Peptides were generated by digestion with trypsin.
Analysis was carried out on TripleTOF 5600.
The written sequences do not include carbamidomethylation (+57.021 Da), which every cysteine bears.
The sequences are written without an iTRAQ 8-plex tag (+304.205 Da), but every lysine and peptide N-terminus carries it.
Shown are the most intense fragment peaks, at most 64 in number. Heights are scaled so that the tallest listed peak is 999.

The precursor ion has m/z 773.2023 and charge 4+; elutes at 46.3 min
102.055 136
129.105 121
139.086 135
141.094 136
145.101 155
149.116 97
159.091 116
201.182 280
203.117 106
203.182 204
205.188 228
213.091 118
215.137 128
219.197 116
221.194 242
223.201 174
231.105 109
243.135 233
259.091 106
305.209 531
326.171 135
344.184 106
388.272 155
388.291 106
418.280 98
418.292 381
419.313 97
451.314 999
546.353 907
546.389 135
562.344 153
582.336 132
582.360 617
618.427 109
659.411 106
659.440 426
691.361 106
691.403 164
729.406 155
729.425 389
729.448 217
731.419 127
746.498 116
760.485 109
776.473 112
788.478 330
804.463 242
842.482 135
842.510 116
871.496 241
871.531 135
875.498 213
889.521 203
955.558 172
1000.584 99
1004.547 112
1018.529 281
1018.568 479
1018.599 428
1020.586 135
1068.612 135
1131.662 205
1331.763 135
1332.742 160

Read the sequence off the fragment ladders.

The 4+ precursor ion, m/z 773.2023, has neutral mass 3088.780 Da.

y series, reading in from the C-terminus, initial value water plus a proton (19.018):
y1 451.314: +432.296 = K(+304.21)
y2 582.360: +131.046 = M
y3 729.425: +147.065 = F
y4 842.510: +113.085 = L/I
Taking the last y ion from MH+ leaves 2247.28 = a gap (residues unknown)

Beginning at a proton (1.007), read the b ions from the N-terminus:
b1 418.292: +417.285 = L/I with the terminal +304.21
b2 546.353: +128.061 = Q
b3 659.440: +113.087 = L/I
b4 788.478: +129.038 = E
b5 889.521: +101.043 = T
b6 1018.568: +129.047 = E
b7 1131.662: +113.094 = L/I

Across the two ladders, b 1131.662 to the complement of y 842.510: 1116.62 = a gap (residues unknown)

That gives LQLETEL[1116.62]LFMK; these steps do not settle the rest. Each L may be isoleucine.

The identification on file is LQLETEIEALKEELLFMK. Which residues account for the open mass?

1116.62 Da is EALK[iTRAQ8plex]EEL, whose residues add up to 1116.633.
The whole peptide comes to 3088.786 Da, against 3088.780 measured.

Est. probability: 0.99
Fragment matches:
y1: 451.314
y2: 582.360
y3: 729.425
y4: 842.510
y12³⁺: 691.403
b1: 418.292
b2: 546.353
b3: 659.440
b4: 788.478
b5: 889.521
b6: 1018.568
b7: 1131.662
b9: 1331.763
b5-H2O: 871.531
a4: 760.485
LE-CO internal: 215.137
LE internal: 243.135
EE internal: 259.091
LK internal: 546.389
KE internal: 562.344
imm E: 102.055
intact tag: 305.209